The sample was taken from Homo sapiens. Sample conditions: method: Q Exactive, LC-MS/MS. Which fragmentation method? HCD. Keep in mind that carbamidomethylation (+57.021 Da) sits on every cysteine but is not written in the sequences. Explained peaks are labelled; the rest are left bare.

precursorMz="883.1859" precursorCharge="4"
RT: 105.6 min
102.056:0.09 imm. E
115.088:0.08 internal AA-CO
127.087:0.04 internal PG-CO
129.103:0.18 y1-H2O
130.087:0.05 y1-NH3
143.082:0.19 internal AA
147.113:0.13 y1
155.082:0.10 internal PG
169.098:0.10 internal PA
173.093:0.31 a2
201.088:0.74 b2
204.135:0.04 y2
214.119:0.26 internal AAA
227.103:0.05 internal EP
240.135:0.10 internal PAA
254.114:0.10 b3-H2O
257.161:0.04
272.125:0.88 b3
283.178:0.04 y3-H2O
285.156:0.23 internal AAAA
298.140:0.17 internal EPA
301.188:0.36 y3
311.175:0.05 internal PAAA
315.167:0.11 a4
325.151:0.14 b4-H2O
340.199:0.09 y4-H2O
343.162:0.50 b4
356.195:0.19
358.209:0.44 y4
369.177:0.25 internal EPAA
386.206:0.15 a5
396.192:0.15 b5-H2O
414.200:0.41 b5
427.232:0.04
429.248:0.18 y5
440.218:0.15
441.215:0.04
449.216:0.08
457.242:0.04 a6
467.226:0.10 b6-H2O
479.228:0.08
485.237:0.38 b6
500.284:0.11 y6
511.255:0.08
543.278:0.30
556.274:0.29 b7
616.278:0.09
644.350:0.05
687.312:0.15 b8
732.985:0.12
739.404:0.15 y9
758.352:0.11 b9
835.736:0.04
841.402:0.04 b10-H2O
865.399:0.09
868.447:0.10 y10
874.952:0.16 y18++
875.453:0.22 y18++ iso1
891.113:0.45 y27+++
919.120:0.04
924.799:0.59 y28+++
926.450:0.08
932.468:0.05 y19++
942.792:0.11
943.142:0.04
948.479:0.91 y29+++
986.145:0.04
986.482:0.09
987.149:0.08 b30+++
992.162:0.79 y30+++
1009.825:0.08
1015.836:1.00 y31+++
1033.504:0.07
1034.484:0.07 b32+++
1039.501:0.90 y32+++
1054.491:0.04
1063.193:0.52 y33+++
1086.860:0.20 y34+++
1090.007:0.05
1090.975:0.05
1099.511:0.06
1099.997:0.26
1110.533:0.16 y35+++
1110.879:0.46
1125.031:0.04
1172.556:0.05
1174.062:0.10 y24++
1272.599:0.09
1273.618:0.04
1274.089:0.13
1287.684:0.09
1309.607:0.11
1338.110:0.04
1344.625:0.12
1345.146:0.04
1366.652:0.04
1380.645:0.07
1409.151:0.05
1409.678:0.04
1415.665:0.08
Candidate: AEAAAAAMATPARPGEAEDAAERPLQDEPAAAAGPGK
Certainty: high
Runners-up: none
Mods: none
Chemical formula: C147H237N45O54S
Mass error: +6.8 ppm
Share of listed intensity explained: 79%
Observed mass: 3528.714 Da
Residues the ladder does not order: A1-E2, P11-R13, P14-E18, A20-D27, P29-A30